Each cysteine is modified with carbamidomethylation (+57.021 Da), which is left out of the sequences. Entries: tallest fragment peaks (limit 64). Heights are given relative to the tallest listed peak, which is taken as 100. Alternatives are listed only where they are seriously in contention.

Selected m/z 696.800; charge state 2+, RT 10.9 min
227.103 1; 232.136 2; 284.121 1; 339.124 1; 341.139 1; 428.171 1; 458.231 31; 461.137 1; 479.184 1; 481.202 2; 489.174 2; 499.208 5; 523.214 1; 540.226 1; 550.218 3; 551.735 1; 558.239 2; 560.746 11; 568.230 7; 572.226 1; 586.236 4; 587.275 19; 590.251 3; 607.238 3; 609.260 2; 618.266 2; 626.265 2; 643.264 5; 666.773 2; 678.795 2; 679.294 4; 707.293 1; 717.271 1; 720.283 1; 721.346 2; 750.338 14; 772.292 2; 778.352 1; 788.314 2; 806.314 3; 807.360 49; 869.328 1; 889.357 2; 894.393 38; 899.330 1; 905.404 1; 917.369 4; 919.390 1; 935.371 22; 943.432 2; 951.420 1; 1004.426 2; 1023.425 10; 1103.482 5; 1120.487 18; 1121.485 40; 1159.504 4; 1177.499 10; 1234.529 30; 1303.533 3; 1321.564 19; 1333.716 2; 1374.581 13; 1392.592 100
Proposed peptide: ASGGPESGYEPEGR (confidence 0.99)
Modifications: none
Calculated monoisotopic mass: 1391.5953 Da
Intensity explained: 79%
Cleavages seen: 11 of 13
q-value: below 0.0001
Precursor neutral mass: 1391.585 Da
Fragment annotation: 227.103 PE internal; 232.136 y2; 284.121 GPE internal; 458.231 y4; 481.202 b6-18; 499.208 b6; 551.735 y10-18(2+); 560.746 y10(2+); 568.230 b7-18; 586.236 b7; 587.275 y5; 609.260 y12-17(2+); 643.264 b8; 750.338 y6; 788.314 b9-18; 806.314 b9; 807.360 y7; 894.393 y8; 917.369 b10-18; 935.371 b10; 1023.425 y9; 1120.487 y10; 1159.504 y11-18; 1177.499 y11; 1234.529 y12; 1303.533 y13-18; 1321.564 y13; 1392.592 parent

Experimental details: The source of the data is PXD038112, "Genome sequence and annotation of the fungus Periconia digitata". Organism: Periconia digitata. Conditions of this sample: strain: Y3 (CNCM I-4278); material: mycelium. The enzyme used for digestion was trypsin. Acquisition was done on timsTOF Pro.